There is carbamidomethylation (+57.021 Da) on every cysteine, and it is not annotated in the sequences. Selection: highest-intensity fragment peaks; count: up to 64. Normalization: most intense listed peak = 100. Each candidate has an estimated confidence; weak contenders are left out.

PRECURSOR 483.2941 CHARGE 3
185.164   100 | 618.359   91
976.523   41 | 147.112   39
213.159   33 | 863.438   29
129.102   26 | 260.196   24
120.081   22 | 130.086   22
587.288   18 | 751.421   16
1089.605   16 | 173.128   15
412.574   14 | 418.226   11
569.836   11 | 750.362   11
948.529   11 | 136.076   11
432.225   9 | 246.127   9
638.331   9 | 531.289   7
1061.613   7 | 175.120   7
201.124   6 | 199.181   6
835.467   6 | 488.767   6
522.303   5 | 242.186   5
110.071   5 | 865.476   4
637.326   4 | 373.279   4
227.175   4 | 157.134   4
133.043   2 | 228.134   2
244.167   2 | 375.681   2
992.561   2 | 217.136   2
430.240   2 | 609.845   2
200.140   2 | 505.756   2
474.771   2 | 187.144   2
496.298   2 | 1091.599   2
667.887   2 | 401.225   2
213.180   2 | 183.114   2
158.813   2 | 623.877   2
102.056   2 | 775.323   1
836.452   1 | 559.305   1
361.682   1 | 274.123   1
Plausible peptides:
1. IVPFRGEYLLLK - 99%
Modified residues: none
Formula: C71H114N16O16
Monoisotopic mass: 1446.8599 Da
Matched intensity: 62%
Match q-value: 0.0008
Protein's organism: Nasonia vitripennis
Measured neutral mass: 1446.860 Da
Identified fragments: a2 = 185.164 | y10++ = 618.359 | y1 = 147.112 | b2 = 213.159 | y1-H2O = 129.102 | y2 = 260.196 | F immonium = 120.081 | y1-NH3 = 130.086 | PFRGE internal = 587.288 | y10+++ = 412.574 | y9++ = 569.836 | Y immonium = 136.076 | LL-CO internal = 199.181 | y2-H2O = 242.186 | y3 = 373.279 | LL internal = 227.175 | y10-NH3++ = 609.845 | y3++ = 187.144 | y8++ = 496.298 | y11++ = 667.887 | PFR internal = 401.225 | E immonium = 102.056

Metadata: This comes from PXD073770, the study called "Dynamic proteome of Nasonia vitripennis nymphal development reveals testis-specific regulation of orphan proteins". This one is from Nasonia vitripennis. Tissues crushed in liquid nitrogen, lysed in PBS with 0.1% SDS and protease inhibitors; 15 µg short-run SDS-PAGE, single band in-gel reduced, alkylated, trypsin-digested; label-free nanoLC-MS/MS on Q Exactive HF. For digestion, trypsin was used. Instrument of acquisition: Q Exactive HF.